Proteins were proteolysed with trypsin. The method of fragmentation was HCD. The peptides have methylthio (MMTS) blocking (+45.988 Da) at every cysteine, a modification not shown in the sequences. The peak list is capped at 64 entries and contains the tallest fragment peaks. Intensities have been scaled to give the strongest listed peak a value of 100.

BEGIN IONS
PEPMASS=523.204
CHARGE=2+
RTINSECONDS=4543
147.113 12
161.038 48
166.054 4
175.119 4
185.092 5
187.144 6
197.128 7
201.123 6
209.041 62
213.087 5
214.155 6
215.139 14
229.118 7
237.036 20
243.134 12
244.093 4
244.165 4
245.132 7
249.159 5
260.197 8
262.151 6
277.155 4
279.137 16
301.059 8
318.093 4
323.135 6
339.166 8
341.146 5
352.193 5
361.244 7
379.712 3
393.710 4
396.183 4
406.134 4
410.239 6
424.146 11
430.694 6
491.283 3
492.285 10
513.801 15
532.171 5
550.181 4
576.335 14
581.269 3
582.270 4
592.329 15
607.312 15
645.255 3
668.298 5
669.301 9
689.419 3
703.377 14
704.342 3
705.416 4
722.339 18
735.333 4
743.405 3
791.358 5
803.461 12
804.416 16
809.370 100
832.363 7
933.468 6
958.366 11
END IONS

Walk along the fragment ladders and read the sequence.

Neutral precursor mass: 1044.393 Da, from m/z 523.204 at charge 2+.

y ladder (C-terminus first), start = water + proton (19.018):
y1 147.113: +128.095 = K
y2 260.197: +113.084 = L/I
y3 361.244: +101.047 = T
y4 492.285: +131.041 = M
y5 607.312: +115.027 = D
y6 722.339: +115.027 = D
y7 809.370: +87.031 = S
y8 958.366: +148.996 = C(+45.99)
What remains between the final y ion and the whole peptide (MH+)? 87.03 = S

Calculated mass 1044.393 Da; matched peptide SCSDDMTLK. Caveat: nothing in these steps tells L from I.

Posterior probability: 0.99
What each peak is:
* 147.113 = y1
* 260.197 = y2
* 361.244 = y3
* 492.285 = y4
* 607.312 = y5
* 722.339 = y6
* 809.370 = y7
* 958.366 = y8
* 237.036 = b2
* 791.358 = y7-H2O
* 396.183 = y7-H2O(2+)
* 209.041 = a2
* 187.144 = internal TL-CO
* 197.128 = internal TL-H2O
* 215.139 = internal TL
* 318.093 = internal SDD